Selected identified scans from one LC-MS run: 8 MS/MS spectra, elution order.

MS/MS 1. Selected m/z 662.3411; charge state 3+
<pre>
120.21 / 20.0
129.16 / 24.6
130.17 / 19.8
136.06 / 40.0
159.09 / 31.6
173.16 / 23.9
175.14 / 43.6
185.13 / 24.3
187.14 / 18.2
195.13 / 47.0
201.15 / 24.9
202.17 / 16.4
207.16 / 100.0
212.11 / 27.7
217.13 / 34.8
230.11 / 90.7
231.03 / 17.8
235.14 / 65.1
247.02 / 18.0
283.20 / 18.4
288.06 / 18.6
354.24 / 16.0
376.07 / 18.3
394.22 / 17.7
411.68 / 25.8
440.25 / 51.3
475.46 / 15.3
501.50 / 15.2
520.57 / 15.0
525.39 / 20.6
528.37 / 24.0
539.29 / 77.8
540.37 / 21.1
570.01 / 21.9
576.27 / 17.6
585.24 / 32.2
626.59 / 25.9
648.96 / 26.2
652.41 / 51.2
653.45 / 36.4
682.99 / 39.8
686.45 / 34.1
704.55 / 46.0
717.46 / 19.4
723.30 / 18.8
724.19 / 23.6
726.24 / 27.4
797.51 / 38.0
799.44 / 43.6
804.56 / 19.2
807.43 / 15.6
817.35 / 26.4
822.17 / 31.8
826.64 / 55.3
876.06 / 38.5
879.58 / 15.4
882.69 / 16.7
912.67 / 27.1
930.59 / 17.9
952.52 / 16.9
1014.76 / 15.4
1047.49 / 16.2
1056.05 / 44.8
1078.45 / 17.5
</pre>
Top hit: SFVSLEGSEHLLTGPGQAR
Chance of being right: 0.99
Mods: none; Chemical formula: C86H137N25O29; Neutral mass: 1984.001 Da; Residues whose order the peaks leave open: S1-F2, S4-S8, G14-A18
Ion assignments:
- 175.14: y(1) +R
- 585.24: y(6)
- 686.45: y(7) +T
- 799.44: y(8) +L
- 912.67: y(9) +L
- 525.39: y(10)^2+ +H
- 826.64: y(16)^2+
- 876.06: y(17)^2+ +V
- 235.14: b(2) +SF
- 807.43: b(8)
- 717.46: y(14)-18^2+
- 217.13: b(2)-18
- 797.51: b(16)-18^2+
- 207.16: a(2)
- 528.37: y(5) or b(10)-18^2+
- 120.21: imm. F

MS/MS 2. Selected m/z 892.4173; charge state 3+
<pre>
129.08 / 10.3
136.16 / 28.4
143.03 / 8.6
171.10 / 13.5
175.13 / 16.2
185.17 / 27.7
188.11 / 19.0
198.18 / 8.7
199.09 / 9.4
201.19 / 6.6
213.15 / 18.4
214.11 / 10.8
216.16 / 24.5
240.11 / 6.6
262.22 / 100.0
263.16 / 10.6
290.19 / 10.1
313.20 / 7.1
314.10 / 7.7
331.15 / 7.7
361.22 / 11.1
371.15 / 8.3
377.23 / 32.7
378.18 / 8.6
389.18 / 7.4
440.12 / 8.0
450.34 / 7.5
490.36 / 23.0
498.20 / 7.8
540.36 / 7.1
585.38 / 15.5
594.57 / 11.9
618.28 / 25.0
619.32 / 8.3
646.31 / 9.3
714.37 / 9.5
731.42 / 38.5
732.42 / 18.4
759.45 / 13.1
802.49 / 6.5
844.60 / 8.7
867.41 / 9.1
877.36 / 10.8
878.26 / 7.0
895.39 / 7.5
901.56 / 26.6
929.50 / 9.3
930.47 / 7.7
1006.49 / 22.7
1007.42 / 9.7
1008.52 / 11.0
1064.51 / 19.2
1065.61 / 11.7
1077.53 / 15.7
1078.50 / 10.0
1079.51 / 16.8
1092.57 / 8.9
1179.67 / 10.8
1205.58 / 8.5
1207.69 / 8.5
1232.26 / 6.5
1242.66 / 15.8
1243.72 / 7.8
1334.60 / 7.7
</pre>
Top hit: LVVSDDHEIAYVEQAEYESHWR
Chance of being right: 0.99
Mods: none; Chemical formula: C119H171N31O40; Neutral mass: 2674.230 Da; Residues whose order the peaks leave open: L1-V2, V3-E8
Ion assignments:
- 175.13: y(1) +R
- 361.22: y(2) +W
- 498.20: y(3) +H
- 585.38: y(4) +S
- 714.37: y(5) +E
- 877.36: y(6) +Y
- 1006.49: y(7) +E
- 1077.53: y(8) +A
- 1205.58: y(9) +Q
- 1334.60: y(10) +E
- 1232.26: y(20)^2+
- 213.15: b(2) +LV
- 895.39: b(8)
- 1008.52: b(9) +I
- 1079.51: b(10) +A
- 540.36: b(10)^2+
- 1242.66: b(11) +Y
- 185.17: a(2)
- 867.41: a(8)
- 136.16: imm. Y
- 878.26: y(6) isotope
- 1007.42: y(7) isotope
- 1078.50: y(8) isotope
- 1243.72: b(11) isotope

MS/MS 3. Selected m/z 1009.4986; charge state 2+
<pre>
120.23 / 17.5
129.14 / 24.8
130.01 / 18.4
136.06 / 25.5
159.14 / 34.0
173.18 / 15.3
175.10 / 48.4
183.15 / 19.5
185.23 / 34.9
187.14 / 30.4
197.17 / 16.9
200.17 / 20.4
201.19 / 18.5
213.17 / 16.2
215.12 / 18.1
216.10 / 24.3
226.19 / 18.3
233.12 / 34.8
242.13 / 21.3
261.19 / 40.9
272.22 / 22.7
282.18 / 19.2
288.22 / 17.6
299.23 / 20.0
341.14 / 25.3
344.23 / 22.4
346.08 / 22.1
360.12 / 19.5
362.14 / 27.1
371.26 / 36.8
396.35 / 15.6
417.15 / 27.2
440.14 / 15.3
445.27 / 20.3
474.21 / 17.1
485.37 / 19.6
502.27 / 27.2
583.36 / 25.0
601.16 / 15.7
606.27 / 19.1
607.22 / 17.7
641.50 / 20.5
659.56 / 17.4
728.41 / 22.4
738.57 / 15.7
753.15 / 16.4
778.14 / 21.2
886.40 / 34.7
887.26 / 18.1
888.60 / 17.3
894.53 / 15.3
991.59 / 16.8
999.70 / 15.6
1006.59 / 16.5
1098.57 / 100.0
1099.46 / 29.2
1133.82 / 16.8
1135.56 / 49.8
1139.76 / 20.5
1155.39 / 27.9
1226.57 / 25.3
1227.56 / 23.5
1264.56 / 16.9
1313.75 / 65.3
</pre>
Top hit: LFVDMVSGAPDSAPVDELR
Chance of being right: 0.99
Mods: none; Chemical formula: C88H140N22O30S; Neutral mass: 2016.983 Da; Residues whose order the peaks leave open: L1-F2, D4-M5, G8-A9, P10-D11, S12-A13, P14-D16
Ion assignments:
- 175.10: y(1) +R
- 288.22: y(2) +L
- 417.15: y(3) +E
- 728.41: y(6) +PVD
- 886.40: y(8) +SA
- 1098.57: y(10) +PD
- 1226.57: y(12) +GA
- 1313.75: y(13) +S
- 261.19: b(2) +LF
- 360.12: b(3) +V
- 606.27: b(5) +DM
- 233.12: a(2)
- 887.26: y(8) isotope
- 1099.46: y(10) isotope
- 1227.56: y(12) isotope

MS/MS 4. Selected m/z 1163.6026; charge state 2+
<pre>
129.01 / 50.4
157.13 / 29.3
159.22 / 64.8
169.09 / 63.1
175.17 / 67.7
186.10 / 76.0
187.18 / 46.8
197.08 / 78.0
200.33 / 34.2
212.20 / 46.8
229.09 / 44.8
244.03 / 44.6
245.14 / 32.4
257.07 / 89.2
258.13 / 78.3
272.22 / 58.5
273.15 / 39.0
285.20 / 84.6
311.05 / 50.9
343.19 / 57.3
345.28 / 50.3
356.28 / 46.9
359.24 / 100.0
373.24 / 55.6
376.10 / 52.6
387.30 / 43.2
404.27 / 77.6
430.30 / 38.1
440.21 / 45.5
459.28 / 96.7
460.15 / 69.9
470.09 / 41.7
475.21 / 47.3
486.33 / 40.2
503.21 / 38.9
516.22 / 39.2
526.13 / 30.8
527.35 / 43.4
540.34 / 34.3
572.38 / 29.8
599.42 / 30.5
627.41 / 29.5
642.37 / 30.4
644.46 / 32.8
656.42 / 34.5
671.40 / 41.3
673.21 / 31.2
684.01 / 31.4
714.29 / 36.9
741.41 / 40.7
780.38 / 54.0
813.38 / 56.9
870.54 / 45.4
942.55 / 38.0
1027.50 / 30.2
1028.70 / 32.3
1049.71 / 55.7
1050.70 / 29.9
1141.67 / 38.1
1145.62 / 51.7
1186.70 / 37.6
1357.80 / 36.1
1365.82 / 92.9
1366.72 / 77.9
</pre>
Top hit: GGAVFAPVFDPVQVEVGFHTPR
Chance of being right: 0.90
Mods: none; Chemical formula: C109H160N28O29; Neutral mass: 2325.191 Da; Residues whose order the peaks leave open: G1-A3, F5-A6, P7-D10, P11-V14, G17-H19
Ion assignments:
- 175.17: y(1) +R
- 272.22: y(2) +P
- 373.24: y(3) +T
- 714.29: y(6) +GFH
- 813.38: y(7) +V
- 942.55: y(8) +E
- 1365.82: y(12)
- 186.10: b(3) +GGA
- 285.20: b(4) +V
- 503.21: b(6) +FA
- 157.13: y(1)-18
- 572.38: a(7)
- 1366.72: y(12) isotope

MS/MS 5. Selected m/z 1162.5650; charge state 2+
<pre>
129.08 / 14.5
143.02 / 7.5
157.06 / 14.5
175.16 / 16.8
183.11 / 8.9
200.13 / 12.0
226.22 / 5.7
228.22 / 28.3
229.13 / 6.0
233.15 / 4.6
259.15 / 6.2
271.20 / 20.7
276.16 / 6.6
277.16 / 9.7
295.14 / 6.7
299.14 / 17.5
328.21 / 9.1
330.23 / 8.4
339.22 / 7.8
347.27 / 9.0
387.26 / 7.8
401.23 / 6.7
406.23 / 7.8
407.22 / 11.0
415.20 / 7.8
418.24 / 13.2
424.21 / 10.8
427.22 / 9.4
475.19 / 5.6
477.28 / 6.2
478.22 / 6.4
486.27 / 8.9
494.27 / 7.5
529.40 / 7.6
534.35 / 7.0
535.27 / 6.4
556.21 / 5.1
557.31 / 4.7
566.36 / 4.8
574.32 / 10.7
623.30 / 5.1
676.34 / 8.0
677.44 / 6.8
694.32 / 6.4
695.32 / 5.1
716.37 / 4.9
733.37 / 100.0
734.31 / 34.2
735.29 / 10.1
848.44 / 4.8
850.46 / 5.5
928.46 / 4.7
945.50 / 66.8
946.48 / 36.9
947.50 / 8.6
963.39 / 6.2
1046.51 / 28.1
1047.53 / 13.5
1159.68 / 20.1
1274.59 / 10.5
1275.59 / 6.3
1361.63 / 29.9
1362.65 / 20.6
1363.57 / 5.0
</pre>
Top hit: GVAAQFFEISDLTPDGPTATMR
Chance of being right: 0.99
Mods: none; Chemical formula: C102H158N26O34S; Neutral mass: 2323.115 Da; Residues whose order the peaks leave open: G1-V2, F7-E8, P17-T18, T20-M21
Ion assignments:
- 175.16: y(1) +R
- 407.22: y(3) +TM
- 478.22: y(4) +A
- 676.34: y(6) +PT
- 733.37: y(7) +G
- 848.44: y(8) +D
- 945.50: y(9) +P
- 1046.51: y(10) +T
- 1159.68: y(11) +L
- 1274.59: y(12) +D
- 1361.63: y(13) +S
- 157.06: b(2) +GV
- 228.22: b(3) +A
- 299.14: b(4) +A
- 427.22: b(5) +Q
- 574.32: b(6) +F
- 850.46: b(8) +FE
- 963.39: b(9) +I
- 716.37: y(7)-17
- 928.46: y(9)-17
- 556.21: b(6)-18
- 129.08: a(2)
- 200.13: a(3)
- 271.20: a(4)
- 734.31: y(7) isotope
- 946.48: y(9) isotope
- 1047.53: y(10) isotope
- 1275.59: y(12) isotope

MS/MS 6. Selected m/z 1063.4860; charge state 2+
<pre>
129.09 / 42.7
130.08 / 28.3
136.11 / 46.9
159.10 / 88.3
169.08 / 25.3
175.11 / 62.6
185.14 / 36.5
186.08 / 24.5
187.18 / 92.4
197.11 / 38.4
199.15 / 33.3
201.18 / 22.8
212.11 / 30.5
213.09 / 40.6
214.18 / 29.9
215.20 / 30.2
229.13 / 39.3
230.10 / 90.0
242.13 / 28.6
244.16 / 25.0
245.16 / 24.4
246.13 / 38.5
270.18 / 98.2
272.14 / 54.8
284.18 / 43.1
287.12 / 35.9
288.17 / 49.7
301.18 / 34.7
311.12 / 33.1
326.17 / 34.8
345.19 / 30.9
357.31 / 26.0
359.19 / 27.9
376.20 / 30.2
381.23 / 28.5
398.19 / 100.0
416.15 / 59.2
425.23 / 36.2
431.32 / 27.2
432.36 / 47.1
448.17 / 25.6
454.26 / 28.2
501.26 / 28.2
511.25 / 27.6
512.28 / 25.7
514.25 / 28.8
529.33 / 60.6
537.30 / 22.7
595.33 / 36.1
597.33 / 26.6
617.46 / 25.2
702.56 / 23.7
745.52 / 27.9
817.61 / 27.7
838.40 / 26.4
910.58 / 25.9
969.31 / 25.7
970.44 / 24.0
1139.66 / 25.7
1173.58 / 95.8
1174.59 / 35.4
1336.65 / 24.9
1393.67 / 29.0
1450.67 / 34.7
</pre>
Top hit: DATQIFGGYGFMNEYSVAR
Chance of being right: 0.99
Mods: none; Chemical formula: C95H136N24O30S; Neutral mass: 2124.957 Da; Residues whose order the peaks leave open: D1-A2, G10-M12, N13-E14
Ion assignments:
- 175.11: y(1) +R
- 246.13: y(2) +A
- 345.19: y(3) +V
- 432.36: y(4) +S
- 595.33: y(5) +Y
- 838.40: y(7) +NE
- 1173.58: y(10) +GFM
- 1336.65: y(11) +Y
- 1393.67: y(12) +G
- 1450.67: y(13) +G
- 187.18: b(2) +DA
- 288.17: b(3) +T
- 416.15: b(4) +Q
- 529.33: b(5) +I
- 169.08: b(2)-18
- 270.18: b(3)-18
- 398.19: b(4)-18
- 511.25: b(5)-18
- 159.10: a(2)
- 501.26: a(5)
- 136.11: imm. Y
- 1174.59: y(10) isotope

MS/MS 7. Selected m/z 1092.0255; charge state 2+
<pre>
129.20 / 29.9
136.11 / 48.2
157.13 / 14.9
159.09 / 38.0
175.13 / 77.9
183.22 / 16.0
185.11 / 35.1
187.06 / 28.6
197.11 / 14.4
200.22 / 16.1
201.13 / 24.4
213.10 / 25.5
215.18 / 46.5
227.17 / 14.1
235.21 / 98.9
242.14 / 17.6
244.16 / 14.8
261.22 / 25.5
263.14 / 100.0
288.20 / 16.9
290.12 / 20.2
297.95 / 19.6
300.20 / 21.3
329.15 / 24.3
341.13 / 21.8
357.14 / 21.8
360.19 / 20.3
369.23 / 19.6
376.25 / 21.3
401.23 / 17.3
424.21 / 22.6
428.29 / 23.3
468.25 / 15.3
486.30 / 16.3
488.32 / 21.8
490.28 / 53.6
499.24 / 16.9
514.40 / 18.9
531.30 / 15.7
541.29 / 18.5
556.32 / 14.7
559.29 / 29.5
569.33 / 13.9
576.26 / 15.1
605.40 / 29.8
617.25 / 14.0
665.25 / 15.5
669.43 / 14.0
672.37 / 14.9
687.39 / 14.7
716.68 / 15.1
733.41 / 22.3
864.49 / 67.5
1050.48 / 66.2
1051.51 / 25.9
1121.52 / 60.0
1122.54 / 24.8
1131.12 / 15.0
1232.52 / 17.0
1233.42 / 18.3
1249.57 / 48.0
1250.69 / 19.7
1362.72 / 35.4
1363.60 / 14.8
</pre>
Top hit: YVITGTDALQAWMQDLSDR
Chance of being right: 0.99
Mods: none; Chemical formula: C95H147N25O32S; Neutral mass: 2182.036 Da; Residues whose order the peaks leave open: Y1-V2, T4-A8, L16-S17
Ion assignments:
- 175.13: y(1) +R
- 290.12: y(2) +D
- 490.28: y(4) +LS
- 605.40: y(5) +D
- 733.41: y(6) +Q
- 864.49: y(7) +M
- 1050.48: y(8) +W
- 1121.52: y(9) +A
- 1249.57: y(10) +Q
- 1362.72: y(11) +L
- 263.14: b(2) +YV
- 376.25: b(3) +I
- 157.13: y(1)-18
- 360.19: y(3)-17
- 1232.52: y(10)-17
- 617.25: b(6)-18
- 235.21: a(2)
- 159.09: imm. W
- 1051.51: y(8) isotope
- 1122.54: y(9) isotope
- 1250.69: y(10) isotope
- 1363.60: y(11) isotope

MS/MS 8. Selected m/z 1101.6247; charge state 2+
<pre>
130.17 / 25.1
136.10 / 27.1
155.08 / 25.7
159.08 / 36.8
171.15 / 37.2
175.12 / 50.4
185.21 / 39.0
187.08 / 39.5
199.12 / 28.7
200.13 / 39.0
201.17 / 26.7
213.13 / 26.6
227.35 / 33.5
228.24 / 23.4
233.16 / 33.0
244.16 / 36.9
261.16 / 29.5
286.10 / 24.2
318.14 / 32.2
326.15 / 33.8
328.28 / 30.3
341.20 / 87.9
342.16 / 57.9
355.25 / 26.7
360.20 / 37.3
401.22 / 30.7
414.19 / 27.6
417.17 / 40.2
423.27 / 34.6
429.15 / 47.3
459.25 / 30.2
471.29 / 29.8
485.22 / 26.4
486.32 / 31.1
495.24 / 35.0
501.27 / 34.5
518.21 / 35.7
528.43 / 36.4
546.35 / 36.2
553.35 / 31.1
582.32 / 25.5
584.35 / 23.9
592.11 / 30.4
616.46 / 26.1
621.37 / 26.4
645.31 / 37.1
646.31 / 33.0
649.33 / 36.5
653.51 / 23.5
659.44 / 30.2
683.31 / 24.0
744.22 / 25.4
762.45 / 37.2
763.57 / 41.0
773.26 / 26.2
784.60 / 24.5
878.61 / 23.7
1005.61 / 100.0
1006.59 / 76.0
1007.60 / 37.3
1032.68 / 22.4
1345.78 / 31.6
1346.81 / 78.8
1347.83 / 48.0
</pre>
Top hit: VVEGPYVLPPLDLLIAGDPPK
Chance of being right: 0.90
Mods: none; Chemical formula: C105H168N22O29; Neutral mass: 2201.235 Da; Residues whose order the peaks leave open: G4-Y6, P9-I15, A16-D18, P20-K21
Ion assignments:
- 244.16: y(2) +PK
- 341.20: y(3) +P
- 584.35: y(6) +AGD
- 1345.78: y(13)
- 199.12: b(2) +VV
- 328.28: b(3) +E
- 645.31: b(6) +GPY
- 744.22: b(7) +V
- 130.17: y(1)-17
- 171.15: a(2)
- 136.10: imm. Y

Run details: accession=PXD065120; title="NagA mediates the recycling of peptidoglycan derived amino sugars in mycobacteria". Species: Mycolicibacterium smegmatis. Conditions of this sample: material: whole cells; medium: Middlebrook 7H9; time: mid-exponential phase (OD600 0.8); genotype: wild type. The digestion used trypsin. The mass spectrometer used for acquisition was Orbitrap Fusion. The fragment scans are low resolution (about ±0.5 m/z).